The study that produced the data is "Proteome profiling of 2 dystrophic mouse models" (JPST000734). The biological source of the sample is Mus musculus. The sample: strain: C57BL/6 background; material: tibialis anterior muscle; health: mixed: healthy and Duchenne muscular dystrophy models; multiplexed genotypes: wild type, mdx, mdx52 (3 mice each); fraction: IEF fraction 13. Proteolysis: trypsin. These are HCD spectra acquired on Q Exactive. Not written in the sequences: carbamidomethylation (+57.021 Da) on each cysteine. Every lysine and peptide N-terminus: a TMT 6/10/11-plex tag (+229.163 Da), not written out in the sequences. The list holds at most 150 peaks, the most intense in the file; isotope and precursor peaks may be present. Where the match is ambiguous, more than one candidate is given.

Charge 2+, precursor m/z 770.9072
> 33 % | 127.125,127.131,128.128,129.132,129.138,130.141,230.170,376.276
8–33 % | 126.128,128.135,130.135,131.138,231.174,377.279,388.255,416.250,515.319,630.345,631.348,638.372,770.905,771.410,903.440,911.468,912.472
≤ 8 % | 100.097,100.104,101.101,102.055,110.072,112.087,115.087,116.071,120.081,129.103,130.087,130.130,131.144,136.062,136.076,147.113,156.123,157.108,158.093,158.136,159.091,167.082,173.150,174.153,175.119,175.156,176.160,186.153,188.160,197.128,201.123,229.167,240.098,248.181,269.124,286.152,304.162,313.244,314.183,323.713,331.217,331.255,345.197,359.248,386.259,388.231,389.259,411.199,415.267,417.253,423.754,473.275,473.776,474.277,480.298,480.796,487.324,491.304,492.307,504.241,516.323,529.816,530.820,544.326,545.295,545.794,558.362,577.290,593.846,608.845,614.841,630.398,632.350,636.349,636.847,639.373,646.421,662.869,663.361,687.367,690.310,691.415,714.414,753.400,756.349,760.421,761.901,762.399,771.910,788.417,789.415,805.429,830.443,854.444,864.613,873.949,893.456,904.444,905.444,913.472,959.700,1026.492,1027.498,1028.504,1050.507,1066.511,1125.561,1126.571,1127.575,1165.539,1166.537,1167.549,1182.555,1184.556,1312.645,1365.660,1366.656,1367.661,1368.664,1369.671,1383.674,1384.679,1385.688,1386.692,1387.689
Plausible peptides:
* WVDGTDFDK, probability 99%
Modified residues: only the fixed ones; Calculated monoisotopic mass: 1539.7975 Da; Error: +1.5 ppm; Intensity explained: 84%; Bonds covered: 8 of 8; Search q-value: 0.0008
Assigned peaks:
120.081 → imm. F
126.128 → reporter ion
127.125 → reporter ion
127.131 → reporter ion
128.128 → reporter ion
128.135 → reporter ion
129.132 → reporter ion
129.138 → reporter ion
130.130 → reporter ion
130.135 → reporter ion
130.141 → reporter ion
131.138 → reporter ion
131.144 → reporter ion
159.091 → imm. W
230.170 → whole tag
231.174 → whole tag iso1
359.248 → y1-NH3
376.276 → y1
377.279 → y1 iso1
388.255 → a1
389.259 → a1 iso1
416.250 → b1
417.253 → b1 iso1
487.324 → a2
491.304 → y2
492.307 → y2 iso1
515.319 → b2
516.323 → b2 iso1
630.345 → b3
631.348 → b3 iso1
632.350 → b3 iso2
638.372 → y3
639.373 → y3 iso1
687.367 → b4
753.400 → y4
760.421 → a5
761.901 → precursor-H2O++
762.399 → precursor-NH3++
770.905 → precursor++
771.410 → precursor++ iso1
771.910 → precursor++ iso2
788.417 → b5
789.415 → b5 iso1
854.444 → y5
893.456 → y6-H2O
903.440 → b6
904.444 → b6 iso1
905.444 → b6 iso2
911.468 → y6
912.472 → y6 iso1
913.472 → y6 iso2
1026.492 → y7
1027.498 → y7 iso1
1028.504 → y7 iso2
1050.507 → b7
1125.561 → y8
1126.571 → y8 iso1
1127.575 → y8 iso2
1165.539 → b8
1166.537 → b8 iso1
1167.549 → b8 iso2